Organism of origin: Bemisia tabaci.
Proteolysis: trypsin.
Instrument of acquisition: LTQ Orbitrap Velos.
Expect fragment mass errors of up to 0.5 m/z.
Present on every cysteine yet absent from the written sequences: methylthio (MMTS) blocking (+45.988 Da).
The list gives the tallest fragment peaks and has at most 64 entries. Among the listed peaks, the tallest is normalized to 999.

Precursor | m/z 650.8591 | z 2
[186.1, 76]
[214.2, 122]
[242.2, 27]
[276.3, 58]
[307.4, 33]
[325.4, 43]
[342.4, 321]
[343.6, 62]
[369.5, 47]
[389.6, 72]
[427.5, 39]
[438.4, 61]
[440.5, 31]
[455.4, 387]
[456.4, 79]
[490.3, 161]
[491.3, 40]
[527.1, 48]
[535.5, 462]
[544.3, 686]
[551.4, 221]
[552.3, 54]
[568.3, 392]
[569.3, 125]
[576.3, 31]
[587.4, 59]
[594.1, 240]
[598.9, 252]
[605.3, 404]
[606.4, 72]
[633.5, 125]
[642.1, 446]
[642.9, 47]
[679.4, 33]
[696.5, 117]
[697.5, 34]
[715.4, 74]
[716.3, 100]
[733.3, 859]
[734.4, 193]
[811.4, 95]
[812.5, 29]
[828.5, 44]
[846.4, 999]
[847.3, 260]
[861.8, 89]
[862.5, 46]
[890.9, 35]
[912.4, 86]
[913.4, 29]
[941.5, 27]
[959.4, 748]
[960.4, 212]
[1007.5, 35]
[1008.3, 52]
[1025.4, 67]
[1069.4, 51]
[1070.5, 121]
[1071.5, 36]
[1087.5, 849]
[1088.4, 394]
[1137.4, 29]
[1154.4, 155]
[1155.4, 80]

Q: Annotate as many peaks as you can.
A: {"186.1": "a2", "214.2": "b2", "342.4": "b3", "455.4": "b4", "456.4": "b4 iso1", "490.3": "y4", "491.3": "y4 iso1", "544.3": "y9^2+", "551.4": "b5-NH3", "552.3": "b5-NH3 iso1", "568.3": "b5", "569.3": "b5 iso1", "594.1": "y10^2+", "605.3": "y5", "606.4": "y5 iso1", "642.1": "p-H2O^2+", "679.4": "b6-NH3", "696.5": "b6", "697.5": "b6 iso1", "715.4": "y6-H2O", "716.3": "y6-NH3", "733.3": "y6", "734.4": "y6 iso1", "811.4": "b7", "812.5": "b7 iso1", "828.5": "y7-H2O", "846.4": "y7", "847.3": "y7 iso1", "912.4": "b8", "913.4": "b8 iso1", "941.5": "y8-H2O", "959.4": "y8", "960.4": "y8 iso1", "1007.5": "b9-H2O", "1025.4": "b9", "1069.4": "y9-H2O", "1070.5": "y9-NH3", "1071.5": "y9-NH3 iso1", "1087.5": "y9", "1088.4": "y9 iso1", "1154.4": "b10", "1155.4": "b10 iso1"}

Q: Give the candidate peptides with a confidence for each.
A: NVQLLQDTLEK
Confidence: confident, 99%
Alternative assignments: none

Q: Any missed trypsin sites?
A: Missed sites: 0.

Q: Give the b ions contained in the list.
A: b2, b3, b4, b5, b6, b7, b8, b9 and b10.

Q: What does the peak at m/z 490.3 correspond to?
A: The m/z 490.3 peak is y4, meaning the last 4 residues (TLEK), charge 1+.

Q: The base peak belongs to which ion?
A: The ion y7 accounts for m/z 846.4: the last 7 residues (LQDTLEK), charge 1+.